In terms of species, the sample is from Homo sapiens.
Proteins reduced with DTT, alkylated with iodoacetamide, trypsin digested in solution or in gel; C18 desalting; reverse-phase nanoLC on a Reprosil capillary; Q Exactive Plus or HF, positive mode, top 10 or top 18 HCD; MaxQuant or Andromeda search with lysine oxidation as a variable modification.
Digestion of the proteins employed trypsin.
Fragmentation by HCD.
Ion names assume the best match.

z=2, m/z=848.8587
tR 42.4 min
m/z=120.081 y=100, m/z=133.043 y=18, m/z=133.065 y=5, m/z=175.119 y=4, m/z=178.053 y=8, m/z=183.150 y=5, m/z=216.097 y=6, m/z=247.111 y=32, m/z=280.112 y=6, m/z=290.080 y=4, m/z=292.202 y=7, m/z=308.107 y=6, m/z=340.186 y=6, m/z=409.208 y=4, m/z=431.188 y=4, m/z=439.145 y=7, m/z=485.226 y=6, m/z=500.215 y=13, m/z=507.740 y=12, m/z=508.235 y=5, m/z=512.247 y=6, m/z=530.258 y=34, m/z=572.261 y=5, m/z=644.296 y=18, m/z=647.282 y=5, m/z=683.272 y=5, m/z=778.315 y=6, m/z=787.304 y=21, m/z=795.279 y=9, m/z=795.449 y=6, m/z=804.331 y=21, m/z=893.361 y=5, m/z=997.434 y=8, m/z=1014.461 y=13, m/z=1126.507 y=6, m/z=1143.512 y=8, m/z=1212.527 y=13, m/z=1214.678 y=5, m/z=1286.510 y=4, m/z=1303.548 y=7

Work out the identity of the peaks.
m/z 120.08: Imm-F
m/z 133.04: Imm-C(cam)
m/z 216.10: b2
m/z 247.11: y2
m/z 280.11: C(cam)F-CO internal
m/z 290.08: EC(cam) internal
m/z 308.11: C(cam)F internal
m/z 340.19: PIE internal
m/z 431.19: b4
m/z 439.15: C(cam)FM internal
m/z 500.22: C(cam)PIE internal
m/z 512.25: b5-H2O
m/z 530.26: b5
m/z 644.30: b6
m/z 647.28: PIEC(cam)F internal
m/z 778.32: y6-H2O
m/z 787.30: b7-NH3
m/z 804.33: b7
m/z 997.43: b9-NH3
m/z 1014.46: b9
m/z 1143.51: b10
m/z 1286.51: b11-NH3
m/z 1303.55: b11

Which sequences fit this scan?
TNTNVNC(cam)PIEC(cam)FMP
Confidence in the match: high
Lower-ranked matches: n/a

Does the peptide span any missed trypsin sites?
No, none.